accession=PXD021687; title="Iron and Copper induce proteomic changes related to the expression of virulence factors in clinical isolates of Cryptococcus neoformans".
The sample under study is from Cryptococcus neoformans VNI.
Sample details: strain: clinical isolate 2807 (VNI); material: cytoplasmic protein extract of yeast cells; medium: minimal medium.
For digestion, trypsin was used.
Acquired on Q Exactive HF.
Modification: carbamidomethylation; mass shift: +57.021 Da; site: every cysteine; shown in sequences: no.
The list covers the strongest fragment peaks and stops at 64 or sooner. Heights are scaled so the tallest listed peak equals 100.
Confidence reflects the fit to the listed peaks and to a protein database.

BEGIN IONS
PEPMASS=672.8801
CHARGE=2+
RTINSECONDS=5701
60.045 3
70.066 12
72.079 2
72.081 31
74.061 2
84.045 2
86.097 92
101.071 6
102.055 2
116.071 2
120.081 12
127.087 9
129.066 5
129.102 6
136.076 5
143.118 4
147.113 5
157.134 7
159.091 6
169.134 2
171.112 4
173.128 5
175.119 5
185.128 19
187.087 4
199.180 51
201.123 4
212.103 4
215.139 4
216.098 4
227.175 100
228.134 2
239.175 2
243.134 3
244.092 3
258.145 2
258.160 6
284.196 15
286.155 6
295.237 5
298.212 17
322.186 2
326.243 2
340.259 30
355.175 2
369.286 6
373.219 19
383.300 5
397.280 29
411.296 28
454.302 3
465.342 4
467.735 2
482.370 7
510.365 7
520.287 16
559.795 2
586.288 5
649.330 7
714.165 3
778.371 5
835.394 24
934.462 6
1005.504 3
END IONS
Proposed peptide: LLIAVGEEFPTR (prob. 0.99)
Formula: C62H101N15O18 | Precursor mass error: +0.6 ppm | Matched intensity: 81% | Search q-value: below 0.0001 | From protein: ATP-citrate synthase (CNAG_04640, J9W0K1) | Location: 167-178 | Taxon: Cryptococcus neoformans | Observed mass: 1343.746 Da
Annotation: 70.066 is P immonium | 72.081 is V immonium | 74.061 is T immonium | 84.045 is E-H2O immonium | 86.097 is L/I immonium | 102.055 is E immonium | 120.081 is F immonium | 143.118 is internal AV-CO | 157.134 is internal IA-CO | 171.112 is internal AV | 175.119 is y1+ | 185.128 is internal IA | 199.180 is a2+ | 227.175 is b2+ | 228.134 is internal AVG | 284.196 is internal IAV | 298.212 is internal LIA | 340.259 is b3+ | 373.219 is y3+ | 383.300 is a4+ | 397.280 is internal LIAV | 411.296 is b4+ | 467.735 is y8++ | 482.370 is a5+ | 510.365 is b5+ | 520.287 is y4+ | 559.795 is y10++ | 649.330 is y5+ | 778.371 is y6+ | 835.394 is y7+ | 934.462 is y8+ | 1005.504 is y9+